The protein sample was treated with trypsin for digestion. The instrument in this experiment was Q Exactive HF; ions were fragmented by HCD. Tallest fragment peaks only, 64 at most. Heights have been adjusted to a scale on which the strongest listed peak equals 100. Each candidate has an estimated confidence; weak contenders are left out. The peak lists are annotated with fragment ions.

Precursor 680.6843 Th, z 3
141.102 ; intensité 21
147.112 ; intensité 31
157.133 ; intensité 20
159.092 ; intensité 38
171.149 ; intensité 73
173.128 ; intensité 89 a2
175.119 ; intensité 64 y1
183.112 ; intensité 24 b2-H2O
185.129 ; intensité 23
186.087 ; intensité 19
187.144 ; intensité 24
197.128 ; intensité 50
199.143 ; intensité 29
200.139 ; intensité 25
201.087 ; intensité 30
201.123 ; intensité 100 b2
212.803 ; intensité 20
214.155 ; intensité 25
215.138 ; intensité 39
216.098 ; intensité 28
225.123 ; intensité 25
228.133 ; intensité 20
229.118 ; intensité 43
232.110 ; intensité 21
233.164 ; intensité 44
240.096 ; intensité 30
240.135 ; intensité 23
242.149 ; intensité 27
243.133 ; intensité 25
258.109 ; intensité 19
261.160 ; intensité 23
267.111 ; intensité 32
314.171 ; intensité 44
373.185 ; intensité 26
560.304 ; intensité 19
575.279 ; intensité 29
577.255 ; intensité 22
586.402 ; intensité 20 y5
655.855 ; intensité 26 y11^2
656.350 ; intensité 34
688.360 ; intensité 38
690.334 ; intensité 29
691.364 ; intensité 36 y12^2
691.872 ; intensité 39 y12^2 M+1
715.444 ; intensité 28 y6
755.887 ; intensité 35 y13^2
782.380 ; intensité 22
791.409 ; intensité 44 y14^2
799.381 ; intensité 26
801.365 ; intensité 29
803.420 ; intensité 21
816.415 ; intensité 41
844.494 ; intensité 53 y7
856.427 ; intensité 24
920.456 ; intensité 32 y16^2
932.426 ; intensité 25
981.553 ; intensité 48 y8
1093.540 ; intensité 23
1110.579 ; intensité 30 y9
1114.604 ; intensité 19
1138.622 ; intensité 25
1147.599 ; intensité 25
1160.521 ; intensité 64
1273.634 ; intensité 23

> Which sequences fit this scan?
SLEEAEASLEHEEGKILR, probability 90%

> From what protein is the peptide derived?
Myosin-4 (Myh4, Q5SX39), residues 1547 to 1564.